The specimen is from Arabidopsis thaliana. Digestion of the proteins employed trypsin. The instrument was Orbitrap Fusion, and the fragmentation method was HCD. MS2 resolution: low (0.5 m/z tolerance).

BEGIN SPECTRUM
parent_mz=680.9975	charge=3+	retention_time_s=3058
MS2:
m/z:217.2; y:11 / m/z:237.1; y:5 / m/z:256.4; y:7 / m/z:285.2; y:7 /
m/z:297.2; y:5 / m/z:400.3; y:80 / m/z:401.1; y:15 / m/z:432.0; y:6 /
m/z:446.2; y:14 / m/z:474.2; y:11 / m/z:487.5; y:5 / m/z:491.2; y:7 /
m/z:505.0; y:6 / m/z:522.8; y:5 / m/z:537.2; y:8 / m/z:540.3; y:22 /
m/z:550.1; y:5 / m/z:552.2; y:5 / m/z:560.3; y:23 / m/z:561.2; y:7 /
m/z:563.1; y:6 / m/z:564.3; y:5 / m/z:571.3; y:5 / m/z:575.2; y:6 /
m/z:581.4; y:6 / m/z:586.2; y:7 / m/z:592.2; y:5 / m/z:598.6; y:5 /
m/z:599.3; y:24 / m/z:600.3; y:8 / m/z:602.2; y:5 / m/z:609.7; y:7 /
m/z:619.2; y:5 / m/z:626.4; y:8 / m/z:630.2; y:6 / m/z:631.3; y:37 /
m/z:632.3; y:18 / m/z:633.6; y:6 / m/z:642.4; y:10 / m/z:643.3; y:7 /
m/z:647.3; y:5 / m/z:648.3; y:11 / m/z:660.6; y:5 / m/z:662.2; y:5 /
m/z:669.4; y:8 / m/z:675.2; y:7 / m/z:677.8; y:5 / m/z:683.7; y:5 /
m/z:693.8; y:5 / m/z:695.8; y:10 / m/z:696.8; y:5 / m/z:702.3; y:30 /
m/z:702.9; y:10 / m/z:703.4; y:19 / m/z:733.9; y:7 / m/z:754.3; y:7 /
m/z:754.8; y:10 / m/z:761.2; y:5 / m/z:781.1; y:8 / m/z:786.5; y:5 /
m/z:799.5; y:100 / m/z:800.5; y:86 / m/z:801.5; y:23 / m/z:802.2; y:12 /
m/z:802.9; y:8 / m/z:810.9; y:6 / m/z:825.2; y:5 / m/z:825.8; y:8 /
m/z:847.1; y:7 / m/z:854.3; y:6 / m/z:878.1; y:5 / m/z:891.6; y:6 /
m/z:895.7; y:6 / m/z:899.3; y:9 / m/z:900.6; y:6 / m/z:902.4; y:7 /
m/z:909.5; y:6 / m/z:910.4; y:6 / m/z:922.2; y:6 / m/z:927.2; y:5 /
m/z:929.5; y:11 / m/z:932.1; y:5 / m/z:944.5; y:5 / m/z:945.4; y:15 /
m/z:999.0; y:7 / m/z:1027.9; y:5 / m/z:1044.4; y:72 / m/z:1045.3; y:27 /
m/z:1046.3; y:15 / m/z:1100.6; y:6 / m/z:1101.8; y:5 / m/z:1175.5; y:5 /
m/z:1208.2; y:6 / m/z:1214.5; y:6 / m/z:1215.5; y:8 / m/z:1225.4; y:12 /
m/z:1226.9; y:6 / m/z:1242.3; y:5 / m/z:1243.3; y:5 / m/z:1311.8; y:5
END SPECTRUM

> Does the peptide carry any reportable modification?
No, nothing to report.

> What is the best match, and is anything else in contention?
VVGFHMEEDPTPAAANLSR (99%)

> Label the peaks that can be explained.
y8 at 799.5, y8 2+ at 400.3, b9 at 1044.4, y6 at 631.3, y7 at 702.3, b9 M+1 at 1045.3, y5 at 560.3, b5 at 540.3, y6 M+1 at 632.3, b8 at 929.5, y18 3+ at 648.3, y5 M+1 at 561.2, y9 at 900.6, b10 2+ at 571.3, b9 2+ at 522.8